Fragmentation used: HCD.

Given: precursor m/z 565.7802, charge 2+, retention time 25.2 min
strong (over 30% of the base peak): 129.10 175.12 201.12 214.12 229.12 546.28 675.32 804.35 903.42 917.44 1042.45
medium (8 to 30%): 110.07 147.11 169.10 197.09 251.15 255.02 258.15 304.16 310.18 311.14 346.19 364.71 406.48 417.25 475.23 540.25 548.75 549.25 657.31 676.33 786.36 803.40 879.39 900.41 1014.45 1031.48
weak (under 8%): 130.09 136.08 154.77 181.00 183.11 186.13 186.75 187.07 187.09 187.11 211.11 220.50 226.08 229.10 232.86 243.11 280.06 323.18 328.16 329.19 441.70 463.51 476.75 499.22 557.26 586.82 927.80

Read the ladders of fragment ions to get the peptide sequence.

Neutral precursor mass: 1129.546 Da, from m/z 565.7802 at charge 2+.

Reading from the C-terminal end, the y series starts at water plus a proton (19.018):
y1 175.12: +156.10 = R
y2 304.16: +129.04 = E
y3 417.25: +113.09 = L/I
y4 546.28: +129.03 = E
y5 675.32: +129.04 = E
y6 803.40: +128.08 = Q
y7 917.44: +114.04 = N
y8 1031.48: +114.04 = N
Subtract the last y ion from the whole peptide (MH+): 99.07 = V

b ions in order from the N-terminus, measured from a proton (1.007):
b2 214.12: +213.11 = a mass that would fit G + R, or N + V
b3 328.16: +114.04 = N

The matched peptide reads VNNQEELER and has a calculated mass of 1129.536 Da. Caveat: nothing in these steps tells L from I.

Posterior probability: 0.99
Labelled peaks: 675.32 = y5, 917.44 = y7, 546.28 = y4, 214.12 = b2, 175.12 = y1, 803.40 = y6, 786.36 = y6-NH3, 417.25 = y3, 1031.48 = y8, 900.41 = y7-NH3, 197.09 = b2-NH3, 311.14 = b3-NH3, 304.16 = y2, 1014.45 = y8-NH3, 657.31 = y5-H2O, 557.26 = prec-NH3^2, 243.11 = internal NQ, 328.16 = b3, 186.13 = a2